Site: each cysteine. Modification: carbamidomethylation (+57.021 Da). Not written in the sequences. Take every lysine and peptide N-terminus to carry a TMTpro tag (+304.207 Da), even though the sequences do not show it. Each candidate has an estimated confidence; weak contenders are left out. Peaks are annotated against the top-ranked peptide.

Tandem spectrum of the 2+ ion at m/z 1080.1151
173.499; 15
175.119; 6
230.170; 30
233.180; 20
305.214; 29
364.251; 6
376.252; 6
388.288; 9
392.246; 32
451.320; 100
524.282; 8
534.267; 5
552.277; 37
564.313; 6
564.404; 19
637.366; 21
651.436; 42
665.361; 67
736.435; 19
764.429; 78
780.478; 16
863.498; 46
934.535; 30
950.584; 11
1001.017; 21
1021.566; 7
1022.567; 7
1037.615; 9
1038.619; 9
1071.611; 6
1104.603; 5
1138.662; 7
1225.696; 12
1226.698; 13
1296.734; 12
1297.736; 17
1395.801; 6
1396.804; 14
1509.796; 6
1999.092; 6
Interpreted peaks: 451.320 y1; 564.404 y2; 651.436 y3; 780.478 y4; 950.584 y6; 1037.615 y7; 1138.662 y8; 1225.696 y9; 1296.734 y10; 1395.801 y11; 392.246 b1; 552.277 b2; 665.361 b3; 764.429 b4; 863.498 b5; 934.535 b6; 1021.566 b7; 534.267 b2-H2O; 1104.603 b8-H2O; 364.251 a1; 524.282 a2; 637.366 a3; 736.435 a4; 1071.611 p-NH3++; 305.214 intact tag; 1022.567 b7 13C; 1038.619 y7 13C; 1226.698 y9 13C; 1297.736 y10 13C
Likeliest peptide: SCLVVASTSGLESIK [0.99]
Calculated mass: 2158.2165 Da; Bond coverage: 13 of 14; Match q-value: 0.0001; Neutral mass: 2158.216 Da; Order taken from the database: G10-L11

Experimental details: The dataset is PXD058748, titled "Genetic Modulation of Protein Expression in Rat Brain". Biological source: Rattus norvegicus. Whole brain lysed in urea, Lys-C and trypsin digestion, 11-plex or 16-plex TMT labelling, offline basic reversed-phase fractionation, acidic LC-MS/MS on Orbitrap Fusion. Conditions of this sample: material: whole brain. The digestion used trypsin. Which instrument and fragmentation? Orbitrap Fusion and HCD.